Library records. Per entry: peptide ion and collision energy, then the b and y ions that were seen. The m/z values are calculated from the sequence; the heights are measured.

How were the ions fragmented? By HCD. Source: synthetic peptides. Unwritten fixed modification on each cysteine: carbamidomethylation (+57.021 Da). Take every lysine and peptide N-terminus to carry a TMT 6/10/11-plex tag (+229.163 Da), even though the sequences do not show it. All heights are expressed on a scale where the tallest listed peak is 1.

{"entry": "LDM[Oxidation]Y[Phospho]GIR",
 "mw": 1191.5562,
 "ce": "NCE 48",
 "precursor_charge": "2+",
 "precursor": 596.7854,
 "msms": [[175.12, 1.00, "y1"], [288.20, 0.10, "y2"], [343.25, 0.26, "b1"], [345.22, 0.15, "y3"], [458.28, 0.78, "b2"], [588.25, 0.17, "y4"], [605.32, 0.09, "b3"]]}

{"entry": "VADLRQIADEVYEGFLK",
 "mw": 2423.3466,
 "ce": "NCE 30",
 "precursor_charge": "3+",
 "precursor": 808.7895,
 "msms": [[329.24, 0.07, "b1"], [376.28, 0.22, "y1"], [392.75, 0.06, "b5++"], [400.28, 0.02, "b2"], [456.78, 0.03, "b6++"], [489.36, 0.16, "y2"], [493.28, 0.01, "y6++"], [513.32, 0.03, "b7++"], [515.30, 0.86, "b3"], [548.84, 0.04, "b8++"], [606.35, 0.74, "b9++"], [628.39, 0.02, "b4"], [636.43, 0.07, "y3"], [670.87, 0.22, "b10++"], [693.45, 0.35, "y4"], [720.41, 0.24, "b11++"], [801.94, 0.17, "b12++"], [822.49, 0.16, "y5"], [866.46, 0.32, "b13++"], [894.97, 0.13, "b14++"], [955.53, 1.00, "y14++"], [968.50, 0.11, "b15++"], [985.56, 0.19, "y6"], [1013.05, 0.02, "y15++"], [1025.05, 0.08, "b16++"], [1048.56, 0.08, "y16++"], [1084.62, 0.07, "y7"], [1211.69, 0.02, "b9"], [1213.67, 0.28, "y8"], [1328.69, 0.02, "y9"], [1340.74, 0.02, "b10"], [1399.73, 0.02, "y10"], [1439.81, 0.03, "b11"]]}

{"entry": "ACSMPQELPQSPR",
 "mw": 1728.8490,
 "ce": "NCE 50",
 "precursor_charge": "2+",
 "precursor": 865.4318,
 "msms": [[175.12, 0.41, "y1"], [272.17, 0.28, "y2"], [301.21, 0.72, "b1"], [359.20, 0.08, "y3"], [461.24, 0.82, "b2"], [487.26, 0.02, "y4"], [548.27, 1.00, "b3"], [584.32, 0.15, "y5"], [679.31, 0.56, "b4"], [697.40, 0.07, "y6"], [776.36, 0.02, "b5"], [904.42, 0.07, "b6"], [1033.46, 0.03, "b7"], [1051.55, 0.02, "y9"]]}

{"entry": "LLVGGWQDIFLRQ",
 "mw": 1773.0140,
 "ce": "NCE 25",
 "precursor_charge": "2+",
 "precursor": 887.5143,
 "msms": [[147.08, 0.05, "y1"], [303.18, 0.12, "y2"], [343.25, 0.87, "b1"], [416.26, 0.08, "y3"], [456.34, 0.87, "b2"], [555.41, 0.86, "b3"], [563.33, 0.19, "y4"], [612.43, 0.22, "b4"], [669.45, 0.11, "b5"], [676.41, 1.00, "y5"], [791.44, 0.07, "y6"], [814.48, 0.57, "b12++"], [855.53, 0.10, "b6"], [919.50, 0.09, "y7"], [983.59, 0.06, "b7"], [1098.61, 0.57, "b8"], [1105.58, 0.05, "y8"], [1162.60, 0.10, "y9"], [1211.70, 0.12, "b9"], [1219.62, 0.39, "y10"], [1318.69, 0.25, "y11"], [1358.77, 0.05, "b10"], [1431.77, 0.20, "y12"], [1471.85, 0.03, "b11"]]}